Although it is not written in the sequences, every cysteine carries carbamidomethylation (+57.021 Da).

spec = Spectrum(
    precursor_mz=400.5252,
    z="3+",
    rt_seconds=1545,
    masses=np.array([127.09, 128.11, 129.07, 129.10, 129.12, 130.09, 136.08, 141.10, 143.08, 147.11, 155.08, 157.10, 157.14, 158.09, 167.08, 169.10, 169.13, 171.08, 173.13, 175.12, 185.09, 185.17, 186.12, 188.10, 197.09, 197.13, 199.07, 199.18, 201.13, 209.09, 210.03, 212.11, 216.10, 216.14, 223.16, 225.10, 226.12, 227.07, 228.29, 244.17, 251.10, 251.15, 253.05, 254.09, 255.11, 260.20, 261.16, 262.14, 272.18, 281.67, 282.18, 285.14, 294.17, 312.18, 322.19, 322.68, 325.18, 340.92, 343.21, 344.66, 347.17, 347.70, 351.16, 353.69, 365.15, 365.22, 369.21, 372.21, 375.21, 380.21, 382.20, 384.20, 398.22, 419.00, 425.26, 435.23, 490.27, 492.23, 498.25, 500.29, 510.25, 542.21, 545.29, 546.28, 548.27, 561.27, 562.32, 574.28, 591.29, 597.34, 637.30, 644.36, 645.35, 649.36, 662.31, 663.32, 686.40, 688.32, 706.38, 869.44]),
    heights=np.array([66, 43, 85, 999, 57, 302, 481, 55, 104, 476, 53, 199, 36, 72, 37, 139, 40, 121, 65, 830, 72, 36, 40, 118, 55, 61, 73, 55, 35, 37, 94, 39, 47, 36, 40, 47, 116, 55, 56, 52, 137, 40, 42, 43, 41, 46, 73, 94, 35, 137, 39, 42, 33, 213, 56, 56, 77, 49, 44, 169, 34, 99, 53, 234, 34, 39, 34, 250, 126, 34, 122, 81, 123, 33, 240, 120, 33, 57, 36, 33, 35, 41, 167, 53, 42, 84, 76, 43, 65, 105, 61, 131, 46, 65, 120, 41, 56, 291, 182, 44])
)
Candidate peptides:
1) NTDYGSHLHR (confidence 99%)
Chemical formula: C50H74N18O17; Mass error: +4.9 ppm; Backbone bonds with an ion: 8 of 9; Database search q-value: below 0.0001; Order not shown by the fragments: N1-T2
Fragment assignments: immonium R (129.12) | immonium Y (136.08) | y1-NH3 (158.09) | y1 (175.12) | a2 (188.10) | b2-NH3 (199.07) | b2 (216.10) | y4²⁺ (281.67) | y2 (312.18) | y5²⁺ (325.18) | y6²⁺ (353.69) | y3 (425.26) | y7²⁺ (435.23) | y4 (562.32) | y5 (649.36) | y6 (706.38) | y7 (869.44)

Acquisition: Derived from Bombyx mori. Experimental condition: material: whole animal; time: egg, freshly laid (white); stage: egg. For digestion, trypsin was used. Acquired on Orbitrap Exploris 480 with HCD.